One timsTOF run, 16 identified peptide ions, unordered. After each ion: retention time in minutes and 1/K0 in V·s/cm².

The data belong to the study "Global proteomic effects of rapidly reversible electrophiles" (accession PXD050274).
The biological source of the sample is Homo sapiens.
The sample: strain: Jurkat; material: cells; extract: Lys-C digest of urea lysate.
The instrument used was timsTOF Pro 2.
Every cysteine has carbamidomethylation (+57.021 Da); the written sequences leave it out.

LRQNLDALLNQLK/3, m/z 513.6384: 37.4 min, 1/K0 0.796
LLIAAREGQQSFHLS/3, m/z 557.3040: 31.8 min, 1/K0 0.760
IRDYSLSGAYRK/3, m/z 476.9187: 20.8 min, 1/K0 0.779
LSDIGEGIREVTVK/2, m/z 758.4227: 29.9 min, 1/K0 1.024
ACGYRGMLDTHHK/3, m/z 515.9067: 17.9 min, 1/K0 0.775
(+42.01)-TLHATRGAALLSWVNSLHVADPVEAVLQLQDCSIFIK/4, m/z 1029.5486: 55.8 min, 1/K0 0.977
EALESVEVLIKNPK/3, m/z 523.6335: 34.6 min, 1/K0 0.793
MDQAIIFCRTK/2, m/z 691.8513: 28.0 min, 1/K0 0.980
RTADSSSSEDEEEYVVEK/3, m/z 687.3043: 21.5 min, 1/K0 0.835
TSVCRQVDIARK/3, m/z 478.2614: 17.4 min, 1/K0 0.721
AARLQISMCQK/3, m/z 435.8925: 23.8 min, 1/K0 0.737
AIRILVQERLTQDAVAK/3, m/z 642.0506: 29.8 min, 1/K0 0.877
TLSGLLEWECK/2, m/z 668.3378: 39.3 min, 1/K0 0.941
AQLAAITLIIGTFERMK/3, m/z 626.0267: 55.6 min, 1/K0 0.923
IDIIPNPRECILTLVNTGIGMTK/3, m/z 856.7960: 40.4 min, 1/K0 0.975
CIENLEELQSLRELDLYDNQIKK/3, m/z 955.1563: 39.4 min, 1/K0 1.106